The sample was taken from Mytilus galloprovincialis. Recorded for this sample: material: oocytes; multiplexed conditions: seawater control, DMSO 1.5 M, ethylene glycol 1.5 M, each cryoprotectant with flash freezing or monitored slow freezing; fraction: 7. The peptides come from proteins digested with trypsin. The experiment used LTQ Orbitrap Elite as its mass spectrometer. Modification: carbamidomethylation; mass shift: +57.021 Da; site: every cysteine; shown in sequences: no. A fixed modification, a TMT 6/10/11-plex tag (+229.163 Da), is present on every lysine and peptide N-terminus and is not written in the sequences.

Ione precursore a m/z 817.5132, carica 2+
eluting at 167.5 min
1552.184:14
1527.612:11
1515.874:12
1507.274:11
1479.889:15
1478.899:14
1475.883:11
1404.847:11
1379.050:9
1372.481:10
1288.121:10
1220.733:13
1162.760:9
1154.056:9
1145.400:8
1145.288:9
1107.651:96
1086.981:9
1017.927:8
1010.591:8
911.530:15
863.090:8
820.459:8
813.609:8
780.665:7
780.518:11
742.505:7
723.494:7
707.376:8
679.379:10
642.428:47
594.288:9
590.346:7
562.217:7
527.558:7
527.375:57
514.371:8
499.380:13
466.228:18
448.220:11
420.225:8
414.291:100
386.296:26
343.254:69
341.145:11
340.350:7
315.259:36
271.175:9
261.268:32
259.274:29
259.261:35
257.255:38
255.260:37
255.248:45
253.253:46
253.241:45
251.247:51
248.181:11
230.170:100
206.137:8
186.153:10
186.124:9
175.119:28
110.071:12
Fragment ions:
- y1, 175.119
- y4, 514.371
- y5, 642.428
- y8, 911.530
- y9, 1010.591
- y10, 1107.651
- y11, 1220.733
- b1, 343.254
- b2, 414.291
- b3, 527.375
- b5, 723.494
- b6, 780.518
- y2-NH3, 271.175
- a1, 315.259
- a2, 386.296
- a3, 499.380
- int. PDQ, 341.145
- int. PVGPD, 466.228
- int. PVGPDQ, 594.288
- cleaved tag, 230.170
Top candidate: LAIPVGPDQLLLR
Est. probability: 0.99
Modified residues: only the fixed ones
Precursor mass error: -0.7 ppm
Explained intensity: 50%
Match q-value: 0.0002
Species: Mytilus galloprovincialis
Precursor neutral mass: 1633.012 Da
Order not fixed by the main ion series: P7-D8